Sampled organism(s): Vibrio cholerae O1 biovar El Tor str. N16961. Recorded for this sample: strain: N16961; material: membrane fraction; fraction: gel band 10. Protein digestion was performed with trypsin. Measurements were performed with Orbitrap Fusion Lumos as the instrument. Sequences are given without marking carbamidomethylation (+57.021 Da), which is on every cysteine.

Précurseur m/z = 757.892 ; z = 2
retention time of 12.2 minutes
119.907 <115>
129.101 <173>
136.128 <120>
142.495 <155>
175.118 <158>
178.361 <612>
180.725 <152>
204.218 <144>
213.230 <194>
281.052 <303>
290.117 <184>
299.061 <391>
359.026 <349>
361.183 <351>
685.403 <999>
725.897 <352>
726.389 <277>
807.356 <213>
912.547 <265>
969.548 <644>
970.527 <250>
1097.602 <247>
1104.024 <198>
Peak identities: y1 +R (175.118), y3 +GE (361.183), y6 +PVK (685.403), y9 +GNI (969.548), y10 +Q (1097.602), b3 +AAM(+15.99) (290.117)
Leading candidate: AAM(+15.99)QQGNIPVKGER
Reliability: probable
Mods: oxidation on M3
Molecular formula: C62H107N21O21S
Explained intensity: 38%
Organism: Vibrio cholerae
Order not shown by the fragments: A1-M3, G6-I8, P9-K11, G12-E13